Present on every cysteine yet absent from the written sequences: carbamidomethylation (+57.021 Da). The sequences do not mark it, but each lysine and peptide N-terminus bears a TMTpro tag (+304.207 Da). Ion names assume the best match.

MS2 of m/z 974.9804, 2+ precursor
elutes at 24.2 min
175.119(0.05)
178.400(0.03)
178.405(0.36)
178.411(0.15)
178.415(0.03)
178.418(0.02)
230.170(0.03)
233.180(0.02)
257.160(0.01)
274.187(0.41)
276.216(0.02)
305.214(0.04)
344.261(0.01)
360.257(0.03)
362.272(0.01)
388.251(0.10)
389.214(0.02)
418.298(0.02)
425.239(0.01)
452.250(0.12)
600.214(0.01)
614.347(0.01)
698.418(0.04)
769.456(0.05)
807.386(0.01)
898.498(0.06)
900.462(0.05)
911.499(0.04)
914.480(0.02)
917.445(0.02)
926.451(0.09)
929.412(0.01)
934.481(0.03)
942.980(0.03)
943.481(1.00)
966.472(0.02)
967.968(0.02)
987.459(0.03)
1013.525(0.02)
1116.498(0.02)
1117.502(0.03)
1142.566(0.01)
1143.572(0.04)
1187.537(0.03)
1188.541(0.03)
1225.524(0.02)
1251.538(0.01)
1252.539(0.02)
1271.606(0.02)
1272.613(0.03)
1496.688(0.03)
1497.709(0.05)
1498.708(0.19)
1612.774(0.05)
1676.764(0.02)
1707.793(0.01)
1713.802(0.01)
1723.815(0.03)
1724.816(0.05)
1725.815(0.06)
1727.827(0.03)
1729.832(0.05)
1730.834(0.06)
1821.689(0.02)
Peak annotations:
175.12  y1
257.16  y2-17
274.19  y2
305.21  cleaved tag
389.21  y3
425.24  internal-PVLD
452.25  b1
600.21  internal-PEEED
614.35  b3-64
698.42  y6
769.46  y7
807.39  b4
898.50  y8
942.98  prec-64^2+
966.47  prec-17^2+
987.46  b6-64
1013.53  y9
1116.50  b7-64
1142.57  y10
1187.54  b8-64
1188.54  b8-64 isotope
1251.54  b8
1252.54  b8 isotope
1271.61  y11
1272.61  y11 isotope
1497.71  y13
Proposed peptide: M[+15.9949]PEEEDEAPVLDVR
P(correct): 99%
Chemical formula: C76[13C]7H134N18[15N]2O31S
Error: +2.2 ppm
Bonds covered: 10 of 13
Source protein: REST corepressor 1 (RCOR1, Q9UKL0)
Species: Homo sapiens
Measured neutral mass: 1947.946 Da
Residues the ladder does not order: P2-E3, P9-L11

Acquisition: The analysed material came from Homo sapiens. Proteins were cut into peptides with trypsin. The spectra come from Orbitrap Fusion Lumos, and fragmentation was by HCD.